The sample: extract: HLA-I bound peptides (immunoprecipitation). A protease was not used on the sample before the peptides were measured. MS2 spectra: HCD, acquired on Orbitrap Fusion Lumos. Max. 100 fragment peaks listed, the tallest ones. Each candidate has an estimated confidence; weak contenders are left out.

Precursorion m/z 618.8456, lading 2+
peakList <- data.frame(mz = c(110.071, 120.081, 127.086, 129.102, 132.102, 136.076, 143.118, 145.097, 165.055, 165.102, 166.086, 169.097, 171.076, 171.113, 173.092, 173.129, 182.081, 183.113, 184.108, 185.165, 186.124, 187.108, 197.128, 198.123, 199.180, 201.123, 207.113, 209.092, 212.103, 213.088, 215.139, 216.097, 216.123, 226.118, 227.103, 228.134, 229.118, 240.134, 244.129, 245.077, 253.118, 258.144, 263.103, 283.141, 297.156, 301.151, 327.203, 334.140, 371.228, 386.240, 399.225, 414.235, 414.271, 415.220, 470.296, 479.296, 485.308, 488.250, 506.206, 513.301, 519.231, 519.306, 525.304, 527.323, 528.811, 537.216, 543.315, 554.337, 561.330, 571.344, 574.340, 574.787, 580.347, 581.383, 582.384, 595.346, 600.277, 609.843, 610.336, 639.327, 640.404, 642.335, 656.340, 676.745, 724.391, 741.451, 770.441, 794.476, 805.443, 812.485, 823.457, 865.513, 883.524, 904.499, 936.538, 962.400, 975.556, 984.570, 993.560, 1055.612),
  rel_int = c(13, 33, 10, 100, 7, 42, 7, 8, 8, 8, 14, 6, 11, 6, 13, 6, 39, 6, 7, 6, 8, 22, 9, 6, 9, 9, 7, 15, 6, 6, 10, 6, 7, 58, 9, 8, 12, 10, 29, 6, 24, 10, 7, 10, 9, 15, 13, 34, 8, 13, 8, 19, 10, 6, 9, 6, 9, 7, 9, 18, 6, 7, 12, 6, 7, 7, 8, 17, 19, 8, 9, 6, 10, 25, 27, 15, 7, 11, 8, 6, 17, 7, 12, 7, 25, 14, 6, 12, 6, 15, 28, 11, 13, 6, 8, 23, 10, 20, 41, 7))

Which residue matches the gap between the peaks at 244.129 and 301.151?
Measured gap 57.022 versus residue mass 57.021: a match to glycine (G).

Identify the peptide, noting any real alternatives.
DKGLVEKLTAY
Certainty: confident, 99%
Runners-up: none in contention

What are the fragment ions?
136.076 Y immonium, 182.081 y1, 226.118 b2-18, 227.103 b2-17, 244.129 b2, 253.118 y2, 283.141 b3-18, 301.151 b3, 371.228 EKL internal, 386.240 a4, 399.225 GLVE internal, 414.235 b4, 414.271 KLTA internal, 470.296 LVEK internal, 485.308 a5, 513.301 b5, 519.306 b10-18^2, 561.330 y10^2, 595.346 y5, 609.843 parent-18^2, 610.336 parent-17^2, 724.391 y6, 770.441 b7, 805.443 y7-18, 823.457 y7, 865.513 b8-18, 883.524 b8, 936.538 y8, 975.556 y9-18, 984.570 b9, 993.560 y9, 1055.612 b10

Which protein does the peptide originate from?
Trifunctional enzyme subunit alpha, mitochondrial (HADHA, P40939), residues 261 to 271.

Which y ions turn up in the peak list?
y1, y2, y5, y6, y7, y8, y9 and y10.

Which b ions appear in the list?
b2, b3, b4, b5, b7, b8, b9 and b10.

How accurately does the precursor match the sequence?
The mass error is +0.4 ppm, as the calculated m/z is 618.8454.